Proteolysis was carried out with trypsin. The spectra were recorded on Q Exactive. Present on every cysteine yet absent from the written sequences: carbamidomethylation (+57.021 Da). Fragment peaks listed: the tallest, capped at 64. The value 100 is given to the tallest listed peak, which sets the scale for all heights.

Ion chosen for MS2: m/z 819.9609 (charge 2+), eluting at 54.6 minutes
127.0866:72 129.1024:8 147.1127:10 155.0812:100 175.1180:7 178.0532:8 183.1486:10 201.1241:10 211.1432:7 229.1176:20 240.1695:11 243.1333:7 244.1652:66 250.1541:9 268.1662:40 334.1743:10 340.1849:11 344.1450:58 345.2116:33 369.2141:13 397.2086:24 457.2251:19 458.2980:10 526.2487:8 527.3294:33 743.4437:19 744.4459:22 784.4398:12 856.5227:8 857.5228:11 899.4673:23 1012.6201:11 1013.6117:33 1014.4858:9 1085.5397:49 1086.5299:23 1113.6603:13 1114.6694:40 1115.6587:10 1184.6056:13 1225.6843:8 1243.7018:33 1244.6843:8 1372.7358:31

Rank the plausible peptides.
* GPLEETGVIWVLTPK | 99%

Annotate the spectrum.
127.0866	a2+
129.1024	y1-H2O+
147.1127	y1+
155.0812	b2+
183.1486	internal PL-CO
211.1432	internal PL
240.1695	a3+
243.1333	internal LE
244.1652	y2+
250.1541	b3-H2O+
268.1662	b3+
340.1849	internal PLE
345.2116	y3+
369.2141	a4+
397.2086	b4+
458.2980	y4+
526.2487	b5+
743.4437	y6+
856.5227	y7+
1012.6201	y9+
1113.6603	y10+
1225.6843	y11-NH3+

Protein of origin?
DUF3052 domain-containing protein (RAM_10745, A0A9R0NU10), residues 81 to 95.

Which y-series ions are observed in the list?
y1, y2, y3, y4, y6, y7, y9 and y10.

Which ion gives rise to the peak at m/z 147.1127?
At m/z 147.1127 the ion is y1+, which denotes the last residue (K), charge 1+.